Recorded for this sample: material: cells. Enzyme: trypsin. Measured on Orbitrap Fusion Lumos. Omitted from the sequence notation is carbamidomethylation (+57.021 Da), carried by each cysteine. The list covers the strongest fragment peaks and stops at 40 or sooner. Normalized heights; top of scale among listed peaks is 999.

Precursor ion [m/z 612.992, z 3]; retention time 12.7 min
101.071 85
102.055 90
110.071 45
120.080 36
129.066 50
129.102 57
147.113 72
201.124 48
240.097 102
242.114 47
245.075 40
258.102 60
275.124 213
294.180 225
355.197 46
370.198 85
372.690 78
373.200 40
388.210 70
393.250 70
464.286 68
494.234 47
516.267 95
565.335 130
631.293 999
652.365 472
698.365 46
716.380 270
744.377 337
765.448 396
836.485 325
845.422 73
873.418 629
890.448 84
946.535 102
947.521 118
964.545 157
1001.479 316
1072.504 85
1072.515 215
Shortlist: {"HHLQDLEQALSTAVFK": 0.99}
Calculated monoisotopic mass: 1835.9530 Da; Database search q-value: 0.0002; Observed mass: 1835.954 Da; Order not shown by the fragments: none
Fragment annotation:
101.071 85 immonium Q
102.055 90 immonium E
110.071 45 immonium H
120.080 36 immonium F
129.066 50 ?
129.102 57 y1-H2O
147.113 72 y1
201.124 48 int. LS
240.097 102 ?
242.114 47 ?
245.075 40 ?
258.102 60 ?
275.124 213 b2
294.180 225 y2
355.197 46 ?
370.198 85 b3-H2O
372.690 78 b6^2+
373.200 40 ?
388.210 70 b3
393.250 70 y3
464.286 68 y4
494.234 47 int. HLQD
516.267 95 b4
565.335 130 y5
631.293 999 b5
652.365 472 y6
698.365 46 ?
716.380 270 y13-H2O^2+
744.377 337 b6
765.448 396 y7
836.485 325 y8
845.422 73 a7
873.418 629 b7
890.448 84 ?
946.535 102 y9-H2O
947.521 118 y9-NH3
964.545 157 y9
1001.479 316 b8
1072.504 85 ?
1072.515 215 b9